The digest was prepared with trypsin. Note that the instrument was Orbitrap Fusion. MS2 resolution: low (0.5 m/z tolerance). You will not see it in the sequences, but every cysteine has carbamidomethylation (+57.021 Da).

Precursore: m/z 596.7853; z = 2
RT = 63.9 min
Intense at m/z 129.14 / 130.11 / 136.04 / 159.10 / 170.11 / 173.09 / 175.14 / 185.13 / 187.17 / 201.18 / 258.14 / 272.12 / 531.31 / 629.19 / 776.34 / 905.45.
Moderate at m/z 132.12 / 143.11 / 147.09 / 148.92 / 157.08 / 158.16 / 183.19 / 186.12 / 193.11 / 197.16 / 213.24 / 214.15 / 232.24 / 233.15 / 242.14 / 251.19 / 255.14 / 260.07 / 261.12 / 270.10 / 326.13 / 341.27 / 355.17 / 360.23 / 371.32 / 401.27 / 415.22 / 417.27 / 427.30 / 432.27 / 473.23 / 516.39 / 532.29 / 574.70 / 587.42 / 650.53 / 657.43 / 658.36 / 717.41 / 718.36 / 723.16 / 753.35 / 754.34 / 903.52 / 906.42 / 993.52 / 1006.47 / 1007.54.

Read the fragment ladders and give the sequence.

Charge 2+ and m/z 596.7853 put the neutral mass of the precursor at 1191.556 Da.

y series, read from the C-terminus, beginning at water plus a proton (19.018):
y1 175.14: +156.12 = R
y2 272.12: +96.98 = P
y3 401.27: +129.15 = E
y5 629.19: +227.92 = tentatively D + L/I, or E + V, or M + P, or N + N, order unknown
y6 776.34: +147.15 = F
y7 905.45: +129.11 = E
y8 1006.47: +101.02 = T
The last y ion falls 186.09 short of MH+, which corresponds to W

The steps fix WTEF{227.92}EPR, where a mass stands for residues that they leave open.

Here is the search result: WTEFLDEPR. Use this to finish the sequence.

227.92 Da is LD, whose residues add up to 228.111.
The peptide's calculated mass is 1191.556 Da.

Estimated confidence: very strong, 99%
Ion assignments: [(157.08, "y1-H2O"), (175.14, "y1"), (255.14, "y2-NH3"), (260.07, "a2"), (270.10, "b2-H2O"), (272.12, "y2"), (401.27, "y3"), (417.27, "b3"), (629.19, "y5"), (776.34, "y6"), (905.45, "y7"), (906.42, "y7 13C"), (1006.47, "y8"), (1007.54, "y8 13C")]